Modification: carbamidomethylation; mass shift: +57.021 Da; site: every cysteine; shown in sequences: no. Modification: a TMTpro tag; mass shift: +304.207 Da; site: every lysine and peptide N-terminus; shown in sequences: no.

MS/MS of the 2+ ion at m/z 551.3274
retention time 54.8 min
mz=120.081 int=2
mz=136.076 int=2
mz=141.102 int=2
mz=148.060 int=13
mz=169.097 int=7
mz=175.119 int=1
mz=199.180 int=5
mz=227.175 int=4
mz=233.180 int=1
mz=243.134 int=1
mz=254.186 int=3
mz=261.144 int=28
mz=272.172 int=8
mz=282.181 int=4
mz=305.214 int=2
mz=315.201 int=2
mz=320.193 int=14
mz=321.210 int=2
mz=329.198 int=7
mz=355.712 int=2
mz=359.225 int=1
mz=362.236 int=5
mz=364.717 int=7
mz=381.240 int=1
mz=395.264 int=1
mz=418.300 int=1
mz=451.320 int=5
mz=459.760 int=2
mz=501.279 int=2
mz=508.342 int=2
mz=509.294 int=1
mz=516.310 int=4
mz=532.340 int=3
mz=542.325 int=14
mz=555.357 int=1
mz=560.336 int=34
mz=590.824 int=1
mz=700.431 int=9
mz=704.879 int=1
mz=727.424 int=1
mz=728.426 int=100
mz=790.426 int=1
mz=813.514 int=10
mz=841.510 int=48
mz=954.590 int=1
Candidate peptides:
* GPTPAILE, 0.98
Mods: only the fixed ones
Chemical formula: C44[13C]7H85N9[15N]2O15
Matched intensity: 76%
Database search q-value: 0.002
Measured neutral mass: 1100.640 Da
Peptide ends: one end was not made by the enzyme
Order not fixed by the main ion series: P2-T3, P4-A5
Identified fragments:
mz,ion
141.102,internal PA-28
148.060,y1
169.097,internal PA
199.180,internal IL-28
227.175,internal IL
243.134,y2-18
261.144,y2
282.181,internal PAI
305.214,cleaved tag
362.236,b1
395.264,internal PAIL
532.340,a3
560.336,b3
700.431,a5
728.426,b5
813.514,a6
841.510,b6
954.590,b7

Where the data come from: Taxon: Mus musculus. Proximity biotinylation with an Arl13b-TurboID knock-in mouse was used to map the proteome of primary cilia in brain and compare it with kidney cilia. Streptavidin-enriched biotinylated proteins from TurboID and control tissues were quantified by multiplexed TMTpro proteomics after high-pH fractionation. The sample: extract: streptavidin-enriched biotinylated proteins; fraction: fraction 4. Protein digestion was performed with trypsin. These are HCD spectra.